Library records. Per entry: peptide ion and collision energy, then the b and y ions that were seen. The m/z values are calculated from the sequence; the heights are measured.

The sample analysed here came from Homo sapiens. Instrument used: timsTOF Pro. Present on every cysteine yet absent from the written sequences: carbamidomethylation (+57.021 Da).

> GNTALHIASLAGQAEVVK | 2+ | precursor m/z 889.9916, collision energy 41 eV
457.241: 79.6 b5
594.299: 91.5 b6
707.383: 78.0 b7
730.409: 76.3 y7
778.421: 76.3 b8
914.531: 93.2 y9
1001.563: 100.0 y10
1049.574: 42.4 b11
1106.595: 44.1 b12

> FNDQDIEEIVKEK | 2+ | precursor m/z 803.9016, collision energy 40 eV
377.146: 100.0 b3
404.250: 59.3 y3
503.319: 50.5 y4
505.204: 11.0 b4
616.403: 42.8 y5
620.231: 67.0 b5
733.315: 35.2 b6
745.445: 50.5 y6
862.358: 38.5 b7
874.488: 29.7 y7
987.572: 41.7 y8
991.400: 25.3 b8
1102.599: 33.0 y9
1104.484: 23.1 b9
1203.553: 12.1 b10
1230.658: 24.2 y10
1345.685: 63.7 y11

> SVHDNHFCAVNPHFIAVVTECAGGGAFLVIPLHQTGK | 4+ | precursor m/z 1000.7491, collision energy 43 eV
305.182: 31.8 y3
324.167: 20.0 b3
390.722: 45.5 y7++
433.241: 41.8 y4
439.194: 37.3 b4
447.264: 60.0 y8++
496.798: 49.1 y9++
499.201: 20.0 b8++
534.719: 60.0 b9++
553.237: 76.4 b5
553.340: 100.0 y10++
570.299: 39.1 y5
584.254: 50.0 b10++
626.874: 45.5 y11++
641.275: 32.7 b11++
662.393: 53.6 y12++
683.383: 20.0 y6
690.295: 52.7 b6
690.904: 26.4 y13++
719.414: 37.3 y14++
747.925: 25.5 y15++
758.331: 23.6 b13++
780.436: 83.6 y7
783.444: 34.5 y16++
831.865: 23.6 b14++
837.364: 35.4 b7
888.407: 49.1 b15++
893.520: 20.0 y8
923.926: 10.0 b16++
973.460: 49.1 b17++
992.589: 52.7 y9
1022.994: 37.3 b18++
1028.038: 55.5 y20++
1073.518: 30.9 b19++
1077.572: 44.6 y21++
1105.673: 20.0 y10
1113.091: 13.6 y22++
1138.039: 40.0 b20++
1167.500: 35.4 b10
1169.633: 39.1 y23++
1218.055: 41.8 b21++
1252.741: 20.0 y11
1253.573: 51.8 b22++
1282.084: 33.6 b23++
1310.595: 41.8 b24++
1374.624: 40.9 b26++
1437.821: 42.7 y14
1448.158: 18.2 b27++
1494.843: 10.9 y15

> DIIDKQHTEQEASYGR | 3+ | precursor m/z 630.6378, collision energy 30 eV
342.202: 43.9 b3
395.204: 43.0 y3
405.691: 53.3 y7++
425.725: 47.7 b7++
457.229: 56.1 b4
476.248: 27.1 b8++
482.236: 74.8 y4
540.770: 100.0 b9++
553.273: 58.9 y5
585.324: 9.3 b5
589.265: 33.6 y10++
604.799: 54.2 b10++
653.295: 28.0 y11++
669.320: 22.4 b11++
682.315: 43.0 y6
704.839: 10.3 b12++
713.383: 74.8 b6
717.342: 61.7 y12++
774.856: 47.7 y13++
810.374: 11.2 y7
831.398: 52.3 y14++
850.442: 34.6 b7
887.940: 24.3 y15++
939.417: 41.1 y8
951.489: 38.3 b8
1040.464: 26.2 y9
1080.532: 38.3 b9

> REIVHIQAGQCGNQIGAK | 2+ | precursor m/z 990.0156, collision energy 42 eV
399.235: 100.0 b3
498.303: 26.8 b4
516.314: 62.2 y5
635.362: 53.7 b5
687.378: 56.1 y7
947.542: 12.2 b8
1103.526: 12.2 y11
1132.622: 51.2 b10
1231.585: 12.2 y12
1591.776: 39.0 b14

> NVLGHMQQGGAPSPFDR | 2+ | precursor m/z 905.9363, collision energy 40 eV
327.203: 32.9 b3
521.283: 61.9 b5
534.267: 57.9 y4
652.324: 98.7 b6
718.352: 35.5 y6
789.389: 89.5 y7
846.410: 77.6 y8
903.432: 14.5 y9
908.441: 32.9 b8
965.462: 29.0 b9
1022.484: 13.2 b10
1031.490: 54.0 y10
1093.521: 68.4 b11
1159.549: 100.0 y11
1290.590: 56.6 y12

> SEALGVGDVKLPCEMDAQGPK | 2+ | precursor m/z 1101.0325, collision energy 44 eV
301.187: 86.4 y3
401.203: 39.0 b4
458.225: 16.9 b5
500.283: 100.0 y5
557.293: 40.7 b6
729.341: 86.4 b8
875.393: 39.0 y8
956.505: 44.1 b10
1132.476: 45.8 y10
1455.715: 16.9 b14
1472.724: 16.9 y13

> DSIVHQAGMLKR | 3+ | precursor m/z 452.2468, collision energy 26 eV
274.173: 26.2 y4++
302.684: 32.6 y5++
303.214: 22.3 y2
416.298: 13.5 y3
470.761: 100.0 y8++
520.295: 37.2 y9++
547.338: 20.2 y4
552.278: 3.5 b5
576.837: 26.6 y10++
604.360: 52.5 y5
620.353: 14.9 y11++
675.397: 24.5 y6
680.336: 12.1 b6
803.456: 34.4 y7
808.395: 12.8 b8
939.435: 11.7 b9
940.515: 12.4 y8

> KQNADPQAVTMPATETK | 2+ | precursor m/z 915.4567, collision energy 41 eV
248.160: 40.3 y2
371.204: 29.4 b3
377.203: 31.3 y3
442.241: 12.8 b4
478.251: 16.1 y4
557.268: 100.0 b5
646.341: 35.1 y6
654.321: 10.4 b6
777.381: 30.3 y7
782.379: 22.8 b7
853.416: 15.2 b8
878.429: 34.1 y8
952.485: 10.9 b9
977.497: 21.8 y9
1053.532: 9.5 b10
1184.573: 5.2 b11
1273.646: 22.8 y12
1388.673: 26.1 y13

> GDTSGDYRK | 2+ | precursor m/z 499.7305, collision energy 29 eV
274.103: 38.2 b3
303.214: 5.9 y2
466.277: 100.0 y3
581.304: 35.3 y4
638.326: 80.0 y5
725.358: 51.8 y6
826.405: 51.2 y7
941.432: 32.3 y8